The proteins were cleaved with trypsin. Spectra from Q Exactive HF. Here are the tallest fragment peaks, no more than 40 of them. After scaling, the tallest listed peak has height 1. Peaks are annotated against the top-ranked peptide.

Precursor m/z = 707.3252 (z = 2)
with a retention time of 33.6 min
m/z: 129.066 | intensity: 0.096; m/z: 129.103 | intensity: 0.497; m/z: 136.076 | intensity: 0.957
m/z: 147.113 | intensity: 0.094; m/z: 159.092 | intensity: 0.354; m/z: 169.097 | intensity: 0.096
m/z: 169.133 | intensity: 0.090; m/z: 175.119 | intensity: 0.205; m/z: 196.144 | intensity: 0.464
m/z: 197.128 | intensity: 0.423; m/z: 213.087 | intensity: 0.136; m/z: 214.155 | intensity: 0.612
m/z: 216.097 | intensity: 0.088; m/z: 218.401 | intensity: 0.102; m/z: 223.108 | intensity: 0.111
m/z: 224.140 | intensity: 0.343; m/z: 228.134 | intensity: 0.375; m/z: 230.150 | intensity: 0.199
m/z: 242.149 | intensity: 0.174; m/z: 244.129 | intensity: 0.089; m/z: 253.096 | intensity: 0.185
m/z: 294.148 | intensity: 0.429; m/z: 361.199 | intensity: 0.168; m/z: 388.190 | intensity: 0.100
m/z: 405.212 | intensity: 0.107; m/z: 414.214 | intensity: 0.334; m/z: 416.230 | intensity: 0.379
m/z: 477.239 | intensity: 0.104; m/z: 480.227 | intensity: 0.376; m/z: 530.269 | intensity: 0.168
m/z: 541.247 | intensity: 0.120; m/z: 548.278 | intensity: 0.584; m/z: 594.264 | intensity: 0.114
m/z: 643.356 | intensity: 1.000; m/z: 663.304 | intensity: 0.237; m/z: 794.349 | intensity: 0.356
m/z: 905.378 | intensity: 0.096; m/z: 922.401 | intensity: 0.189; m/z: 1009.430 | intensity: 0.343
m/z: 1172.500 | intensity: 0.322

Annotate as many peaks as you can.
175.119,y_1 +R
477.239,y_4 +SNT
548.278,y_5 +A
663.304,y_6 +D
794.349,y_7 +M
922.401,y_8 +Q
1009.430,y_9 +S
1172.500,y_10 +Y
242.149,b_2 +QL
405.212,b_3 +Y
530.269,y_5-H2O
905.378,y_8-NH3
224.140,b_2-H2O
388.190,b_3-NH3
214.155,a_2
216.097,internal-SQ
136.076,Y immonium

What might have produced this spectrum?
QLYSQMDASNTR (prob. 0.99)

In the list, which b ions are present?
b2 and b3.